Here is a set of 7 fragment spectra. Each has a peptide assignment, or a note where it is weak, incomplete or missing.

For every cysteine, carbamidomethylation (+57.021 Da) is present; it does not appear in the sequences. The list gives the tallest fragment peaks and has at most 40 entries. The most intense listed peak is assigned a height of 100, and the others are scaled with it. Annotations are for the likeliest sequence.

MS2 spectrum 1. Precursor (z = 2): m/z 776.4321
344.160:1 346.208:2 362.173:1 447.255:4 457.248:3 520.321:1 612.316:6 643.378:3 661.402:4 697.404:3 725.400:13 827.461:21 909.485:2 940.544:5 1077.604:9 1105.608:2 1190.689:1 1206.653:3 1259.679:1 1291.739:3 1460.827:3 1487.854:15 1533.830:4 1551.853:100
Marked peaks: none
Rank 1: none found

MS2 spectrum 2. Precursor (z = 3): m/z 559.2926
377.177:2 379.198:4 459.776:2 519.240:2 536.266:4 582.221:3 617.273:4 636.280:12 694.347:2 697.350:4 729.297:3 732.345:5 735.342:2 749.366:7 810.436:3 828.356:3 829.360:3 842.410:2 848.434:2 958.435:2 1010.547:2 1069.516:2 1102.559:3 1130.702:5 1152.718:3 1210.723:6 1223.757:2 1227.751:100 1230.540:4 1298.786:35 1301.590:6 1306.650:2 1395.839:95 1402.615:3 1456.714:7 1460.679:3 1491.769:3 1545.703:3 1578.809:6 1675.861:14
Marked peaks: none
Rank 1: unassigned

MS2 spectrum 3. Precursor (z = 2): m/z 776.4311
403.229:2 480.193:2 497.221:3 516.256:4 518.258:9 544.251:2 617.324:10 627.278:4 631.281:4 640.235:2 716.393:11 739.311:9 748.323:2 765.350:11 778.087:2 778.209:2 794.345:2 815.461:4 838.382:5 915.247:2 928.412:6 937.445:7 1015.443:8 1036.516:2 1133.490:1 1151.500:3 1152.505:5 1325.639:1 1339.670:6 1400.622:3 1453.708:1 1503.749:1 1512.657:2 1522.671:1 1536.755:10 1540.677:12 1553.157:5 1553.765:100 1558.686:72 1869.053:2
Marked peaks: none
Rank 1: no peptide assigned

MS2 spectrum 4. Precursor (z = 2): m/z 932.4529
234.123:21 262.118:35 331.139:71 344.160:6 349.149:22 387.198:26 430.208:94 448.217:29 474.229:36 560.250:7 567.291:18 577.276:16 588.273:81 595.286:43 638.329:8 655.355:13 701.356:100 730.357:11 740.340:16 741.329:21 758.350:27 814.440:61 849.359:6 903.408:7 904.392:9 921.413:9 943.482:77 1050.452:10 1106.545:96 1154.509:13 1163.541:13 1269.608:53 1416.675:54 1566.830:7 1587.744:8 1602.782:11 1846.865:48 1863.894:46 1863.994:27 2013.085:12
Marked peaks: none
Rank 1: unknown

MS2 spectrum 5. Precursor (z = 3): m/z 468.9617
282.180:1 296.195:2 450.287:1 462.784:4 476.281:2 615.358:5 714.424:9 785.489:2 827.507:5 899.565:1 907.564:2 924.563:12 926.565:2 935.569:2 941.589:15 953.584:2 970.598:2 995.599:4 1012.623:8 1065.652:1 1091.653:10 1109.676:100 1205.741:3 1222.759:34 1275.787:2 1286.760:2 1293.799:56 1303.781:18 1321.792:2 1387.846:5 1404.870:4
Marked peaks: none
Rank 1: no peptide assigned

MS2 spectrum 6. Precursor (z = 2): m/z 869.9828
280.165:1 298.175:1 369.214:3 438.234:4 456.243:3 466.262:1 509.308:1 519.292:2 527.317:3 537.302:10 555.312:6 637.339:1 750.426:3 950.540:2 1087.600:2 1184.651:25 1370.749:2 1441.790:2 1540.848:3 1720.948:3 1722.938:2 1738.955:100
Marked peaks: 1087.600 = y10; 1184.651 = y11; 456.243 = b4; 555.312 = b5; 438.234 = b4-H2O; 537.302 = b5-H2O; 527.317 = a5; 1738.955 = precursor; 280.165 = int VPT-H2O; 298.175 = int VPT
Rank 1: ENIVVPTSGLQPSNKR
Conf.: 0.60

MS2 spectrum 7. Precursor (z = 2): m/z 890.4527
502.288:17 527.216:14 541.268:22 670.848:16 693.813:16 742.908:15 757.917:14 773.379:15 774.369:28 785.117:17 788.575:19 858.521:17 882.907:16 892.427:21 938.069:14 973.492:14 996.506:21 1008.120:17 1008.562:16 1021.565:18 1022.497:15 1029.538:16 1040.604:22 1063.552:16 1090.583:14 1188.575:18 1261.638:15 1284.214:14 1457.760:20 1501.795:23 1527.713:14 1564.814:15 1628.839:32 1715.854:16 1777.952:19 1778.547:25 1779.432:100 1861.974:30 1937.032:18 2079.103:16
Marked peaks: none
Rank 1: not identified

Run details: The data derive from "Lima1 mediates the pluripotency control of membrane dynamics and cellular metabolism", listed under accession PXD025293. Taxon: Mus musculus. Proteins were cut into peptides with trypsin. Mass spectrometer used: timsTOF Pro. Fragments with a clear isotope pattern were recalculated as singly charged ions.